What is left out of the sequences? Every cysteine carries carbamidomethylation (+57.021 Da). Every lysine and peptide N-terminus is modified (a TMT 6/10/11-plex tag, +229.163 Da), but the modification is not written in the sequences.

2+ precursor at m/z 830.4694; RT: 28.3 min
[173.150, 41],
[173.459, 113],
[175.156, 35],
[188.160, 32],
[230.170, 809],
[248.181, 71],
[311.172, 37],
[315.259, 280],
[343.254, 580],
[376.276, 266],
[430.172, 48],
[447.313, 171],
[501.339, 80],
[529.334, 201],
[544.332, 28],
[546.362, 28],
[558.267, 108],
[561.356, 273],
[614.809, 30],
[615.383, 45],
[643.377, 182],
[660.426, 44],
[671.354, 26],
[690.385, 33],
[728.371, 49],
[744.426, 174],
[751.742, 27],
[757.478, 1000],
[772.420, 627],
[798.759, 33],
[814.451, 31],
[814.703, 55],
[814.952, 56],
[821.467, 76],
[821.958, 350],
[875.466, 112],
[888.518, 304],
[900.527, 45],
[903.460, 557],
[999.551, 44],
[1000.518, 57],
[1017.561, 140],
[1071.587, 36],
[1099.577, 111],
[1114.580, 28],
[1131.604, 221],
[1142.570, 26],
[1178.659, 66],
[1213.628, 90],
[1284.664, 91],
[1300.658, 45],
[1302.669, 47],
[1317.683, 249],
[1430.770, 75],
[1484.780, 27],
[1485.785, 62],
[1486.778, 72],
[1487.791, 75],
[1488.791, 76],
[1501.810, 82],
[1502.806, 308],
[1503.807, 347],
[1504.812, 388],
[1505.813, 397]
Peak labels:
y1 +K	376.276
y2 +A	447.313
y3 +N	561.356
y4 +V	660.426
y5 +P	757.478
y6 +M	888.518
y7 +E	1017.561
y8 +N	1131.604
y9 +W	1317.683
b1 +L	343.254
b2 +W	529.334
b3 +N	643.377
b4 +E	772.420
b5 +M	903.460
b6 +P	1000.518
b7 +V	1099.577
b8 +N	1213.628
b9 +A	1284.664
y3-NH3	544.332
y7-H2O	999.551
y8-NH3	1114.580
y9-NH3	1300.658
a1	315.259
a2	501.339
a3	615.383
a4	744.426
a5	875.466
a7	1071.587
precursor-H2O(2+)	821.467
precursor-NH3(2+)	821.958
internal-PVN	311.172
internal-WNE	430.172
whole tag	230.170
Possible peptides:
#1 LWNEMPVNAK, probability 0.99
Mods: only the fixed ones
Error: +1.4 ppm
Matched intensity: 72%
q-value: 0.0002
From protein: EF-hand calcium-binding domain-containing protein 6 (EFCAB6, Q5THR3)
Residues: 1220-1229
Observed mass: 1658.924 Da
Stretches of unproven order: none

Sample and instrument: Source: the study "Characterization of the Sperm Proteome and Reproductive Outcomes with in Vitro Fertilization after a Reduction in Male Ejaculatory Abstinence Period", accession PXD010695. This sample is of Homo sapiens origin. Recorded for this sample: material: sperm from semen; clinical group: normal. For digestion, trypsin was used. Instrument: Orbitrap Fusion; fragmentation: HCD.